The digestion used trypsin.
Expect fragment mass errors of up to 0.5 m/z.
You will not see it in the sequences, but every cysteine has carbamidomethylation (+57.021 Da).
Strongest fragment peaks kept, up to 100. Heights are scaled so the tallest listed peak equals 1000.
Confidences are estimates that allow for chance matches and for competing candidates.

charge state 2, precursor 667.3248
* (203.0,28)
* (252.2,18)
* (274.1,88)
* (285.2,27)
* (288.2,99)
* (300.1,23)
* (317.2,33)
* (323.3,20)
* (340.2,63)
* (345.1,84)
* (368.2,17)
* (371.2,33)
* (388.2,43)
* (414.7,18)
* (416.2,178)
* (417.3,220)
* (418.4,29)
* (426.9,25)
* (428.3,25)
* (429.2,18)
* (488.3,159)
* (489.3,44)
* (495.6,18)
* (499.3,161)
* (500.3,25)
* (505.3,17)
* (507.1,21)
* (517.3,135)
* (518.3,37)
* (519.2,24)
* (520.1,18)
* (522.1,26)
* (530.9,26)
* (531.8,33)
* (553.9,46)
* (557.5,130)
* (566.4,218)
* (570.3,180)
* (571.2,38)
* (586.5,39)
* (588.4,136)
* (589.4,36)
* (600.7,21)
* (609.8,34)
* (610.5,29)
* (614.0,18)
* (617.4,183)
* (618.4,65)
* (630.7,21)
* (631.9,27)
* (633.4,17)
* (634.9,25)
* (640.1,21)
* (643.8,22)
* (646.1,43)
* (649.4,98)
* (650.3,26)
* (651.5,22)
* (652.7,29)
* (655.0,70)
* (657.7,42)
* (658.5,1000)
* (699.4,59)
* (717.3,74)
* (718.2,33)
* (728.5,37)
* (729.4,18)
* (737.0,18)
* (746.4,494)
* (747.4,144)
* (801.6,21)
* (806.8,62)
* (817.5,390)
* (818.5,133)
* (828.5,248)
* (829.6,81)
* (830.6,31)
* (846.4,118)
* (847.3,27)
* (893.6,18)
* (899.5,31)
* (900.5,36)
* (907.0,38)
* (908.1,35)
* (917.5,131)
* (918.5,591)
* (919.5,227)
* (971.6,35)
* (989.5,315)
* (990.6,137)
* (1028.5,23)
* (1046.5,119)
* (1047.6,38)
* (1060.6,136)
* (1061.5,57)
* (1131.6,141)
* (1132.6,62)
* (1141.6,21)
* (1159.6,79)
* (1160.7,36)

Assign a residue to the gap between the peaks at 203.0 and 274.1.
The separation is 71.1, consistent with alanine (A) at residue mass 71.0.

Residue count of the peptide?
13 residues.

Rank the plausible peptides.
AMAAATAEEAELR
Confidence in the match: secure

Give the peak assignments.
b2 203.0, b3 274.1, y2 288.2, a4 317.2, b4 345.1, a5 388.2, b5 416.2, y3 417.3, y3 isotope 418.4, y4 488.3, b6-H2O 499.3, b6-H2O isotope 500.3, b6 517.3, b6 isotope 518.3, y11-H2O²⁺ 557.5, y11²⁺ 566.4, b7-H2O 570.3, b7-H2O isotope 571.2, b7 588.4, b7 isotope 589.4, y5 617.4, y5 isotope 618.4, parent-H2O²⁺ 658.5, b8-H2O 699.4, b8 717.3, b8 isotope 718.2, y6-H2O 728.5, y6 746.4, y6 isotope 747.4, y7 817.5, y7 isotope 818.5, b9 846.4, b9 isotope 847.3, b10-H2O 899.5, y8-H2O 900.5, b10 917.5, y8 918.5, y8 isotope 919.5, y9-H2O 971.6, y9 989.5, y9 isotope 990.6, b11-H2O 1028.5, b11 1046.5, b11 isotope 1047.6, y10 1060.6, y10 isotope 1061.5, y11 1131.6, y11 isotope 1132.6, b12-H2O 1141.6, b12 1159.6, b12 isotope 1160.7

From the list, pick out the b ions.
b2, b3, b4, b5, b6, b7, b8, b9, b10, b11 and b12.

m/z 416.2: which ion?
The ion b5 gives the peak at m/z 416.2; it corresponds to the first 5 residues (AMAAA), charge 1+.